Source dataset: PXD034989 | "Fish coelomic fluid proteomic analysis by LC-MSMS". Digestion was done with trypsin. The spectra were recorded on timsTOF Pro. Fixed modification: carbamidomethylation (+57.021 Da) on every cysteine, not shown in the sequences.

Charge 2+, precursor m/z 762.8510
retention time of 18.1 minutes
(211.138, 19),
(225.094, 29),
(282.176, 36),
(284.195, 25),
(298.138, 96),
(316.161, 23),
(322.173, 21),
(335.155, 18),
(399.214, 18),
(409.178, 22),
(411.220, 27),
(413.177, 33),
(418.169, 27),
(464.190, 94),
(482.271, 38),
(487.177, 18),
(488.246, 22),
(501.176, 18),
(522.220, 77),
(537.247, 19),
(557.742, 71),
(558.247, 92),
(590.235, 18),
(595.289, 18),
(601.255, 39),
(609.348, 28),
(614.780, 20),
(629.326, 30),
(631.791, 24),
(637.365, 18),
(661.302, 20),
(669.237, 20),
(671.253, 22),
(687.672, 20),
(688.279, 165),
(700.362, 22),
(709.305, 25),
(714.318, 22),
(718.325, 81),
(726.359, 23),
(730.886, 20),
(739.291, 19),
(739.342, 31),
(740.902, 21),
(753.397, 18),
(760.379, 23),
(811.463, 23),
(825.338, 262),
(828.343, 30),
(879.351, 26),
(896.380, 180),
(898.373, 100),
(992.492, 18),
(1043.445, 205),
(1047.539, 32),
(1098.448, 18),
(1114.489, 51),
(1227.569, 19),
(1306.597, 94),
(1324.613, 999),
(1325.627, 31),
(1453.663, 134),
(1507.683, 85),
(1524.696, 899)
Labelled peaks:
335.155	y2
464.190	y3
601.255	y4
688.279	y5
825.338	y6
413.177	y6++
896.380	y7
1043.445	y8
522.220	y8++
1114.489	y9
557.742	y9++
1227.569	y10
1324.613	y11
1453.663	y12
298.138	b3
411.220	b4
629.326	b6
700.362	b7
671.253	y5-NH3
879.351	y7-NH3
1306.597	y11-H2O
718.325	y12-H2O++
1524.696	precursor
558.247	y9++ isotope
1325.627	y11 isotope
Possible identities:
  AEPLAFAHSHECR (almost certain, 99%)
Molecular formula: C65H97N21O20S
Theoretical neutral mass: 1523.6939 Da
Matched intensity: 79%
Cleavages seen: 11 of 12
Residues whose order the peaks leave open: C12-R13